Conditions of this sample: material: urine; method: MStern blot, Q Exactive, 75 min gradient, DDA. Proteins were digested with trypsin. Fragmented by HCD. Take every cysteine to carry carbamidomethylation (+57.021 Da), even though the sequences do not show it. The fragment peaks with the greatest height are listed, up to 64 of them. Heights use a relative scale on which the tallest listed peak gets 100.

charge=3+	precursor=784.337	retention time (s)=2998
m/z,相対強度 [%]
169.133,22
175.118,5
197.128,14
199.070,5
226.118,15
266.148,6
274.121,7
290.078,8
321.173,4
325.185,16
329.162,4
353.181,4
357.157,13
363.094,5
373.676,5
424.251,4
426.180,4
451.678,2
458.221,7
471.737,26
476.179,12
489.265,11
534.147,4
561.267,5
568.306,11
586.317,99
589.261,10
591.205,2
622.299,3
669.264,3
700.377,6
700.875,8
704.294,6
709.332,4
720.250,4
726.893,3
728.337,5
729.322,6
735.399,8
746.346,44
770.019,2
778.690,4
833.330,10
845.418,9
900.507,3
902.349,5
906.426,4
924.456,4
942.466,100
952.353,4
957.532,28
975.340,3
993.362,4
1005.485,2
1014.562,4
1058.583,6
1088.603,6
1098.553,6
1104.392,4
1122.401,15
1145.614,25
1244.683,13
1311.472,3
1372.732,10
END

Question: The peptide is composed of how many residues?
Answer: Peptide length = 21 residues.

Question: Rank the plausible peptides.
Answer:
  LCSDIDECEMGVPVCPPASSK, 0.99

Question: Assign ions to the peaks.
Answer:
VP-CO internal 169.133
VP internal 197.128
PPA internal 266.148
b2 274.121
EC internal 290.078
y3 321.173
PPAS internal 353.181
PVC internal 357.157
CSD internal 363.094
y7(2+) 373.676
CPPA internal 426.180
y9(2+) 471.737
b4 476.179
y5 489.265
DECE internal 534.147
a5 561.267
y6-H2O 568.306
y6 586.317
b5 589.261
PVCPPA internal 622.299
b6 704.294
y7-H2O 728.337
y7-NH3 729.322
y7 746.346
b7 833.330
y8 845.418
y9-H2O 924.456
y9 942.466
b8 993.362
y11 1098.553
b9-H2O 1104.392
b9 1122.401